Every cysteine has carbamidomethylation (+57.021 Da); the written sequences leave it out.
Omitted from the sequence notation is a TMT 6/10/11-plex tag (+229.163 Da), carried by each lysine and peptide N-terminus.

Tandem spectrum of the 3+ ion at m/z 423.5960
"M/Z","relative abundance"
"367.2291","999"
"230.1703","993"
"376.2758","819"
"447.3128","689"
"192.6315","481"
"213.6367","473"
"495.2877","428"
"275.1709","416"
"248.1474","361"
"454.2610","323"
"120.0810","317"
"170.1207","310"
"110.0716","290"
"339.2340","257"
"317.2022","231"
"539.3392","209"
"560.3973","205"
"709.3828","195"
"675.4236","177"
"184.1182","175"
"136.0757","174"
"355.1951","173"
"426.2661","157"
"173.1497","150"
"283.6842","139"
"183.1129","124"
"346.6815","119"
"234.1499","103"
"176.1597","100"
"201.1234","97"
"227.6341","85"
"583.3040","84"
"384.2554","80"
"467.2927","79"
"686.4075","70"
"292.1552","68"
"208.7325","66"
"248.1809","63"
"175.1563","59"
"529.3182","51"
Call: HQVDLAK - 0.99
Modified residues: only the fixed ones
Theoretical neutral mass: 1267.7654 Da
Error: +0.6 ppm
Bond coverage: 6 of 6
Taxon: Homo sapiens
Precursor neutral mass: 1267.766 Da
Fragment annotation:
mz,ion
367.2291,b1
230.1703,cleaved tag
376.2758,y1
447.3128,y2
495.2877,b2
248.1474,b2++
110.0716,immonium H
339.2340,a1
560.3973,y3
709.3828,b4
675.4236,y4
184.1182,b1++
355.1951,b4++
346.6815,b4-NH3++
467.2927,a2

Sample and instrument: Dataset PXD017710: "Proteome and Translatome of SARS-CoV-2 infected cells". Organism: Homo sapiens. The protein sample was treated with trypsin for digestion. MS instrument: Q Exactive HF | fragmentation: HCD.